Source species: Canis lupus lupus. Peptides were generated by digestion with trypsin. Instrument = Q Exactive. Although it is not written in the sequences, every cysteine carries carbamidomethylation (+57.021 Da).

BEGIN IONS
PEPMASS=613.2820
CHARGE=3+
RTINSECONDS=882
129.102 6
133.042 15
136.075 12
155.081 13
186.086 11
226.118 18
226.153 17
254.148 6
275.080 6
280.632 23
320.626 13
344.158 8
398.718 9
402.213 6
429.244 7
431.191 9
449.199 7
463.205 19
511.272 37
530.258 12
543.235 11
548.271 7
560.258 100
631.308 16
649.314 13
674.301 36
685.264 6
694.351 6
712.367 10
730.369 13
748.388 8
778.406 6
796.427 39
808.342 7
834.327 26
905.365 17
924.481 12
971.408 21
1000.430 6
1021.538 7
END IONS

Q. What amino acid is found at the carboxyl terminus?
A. Arginine (R).

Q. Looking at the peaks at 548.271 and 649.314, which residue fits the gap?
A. The residue mass of threonine (T) is 101.048, which matches the gap of 101.043.

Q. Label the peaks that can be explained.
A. y4 at 463.205, y5 +P at 560.258, y5^2 at 280.632, y6 +N at 674.301, y7 +C at 834.327, y8 +A at 905.365, b4 at 449.199, b5 +V at 548.271, b6 +T at 649.314, b7 +V at 748.388, y5-17 at 543.235, b4-18 at 431.191, b5-18 at 530.258, b6-18 at 631.308, b7-18 at 730.369, int PG at 155.081, int GQ at 186.086, int PGA at 226.118, int CN at 275.080, imm(C(cam)) at 133.042, imm(Y) at 136.075

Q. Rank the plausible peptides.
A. SPYTVTVGQACNPGACR
Conf.: firm

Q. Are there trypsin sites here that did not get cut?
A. Missed cleavages: none.

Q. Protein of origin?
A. Filamin A (FLNA, A0A8C0TBZ3), residues 468 to 484; number of other genes with the same peptide: 3.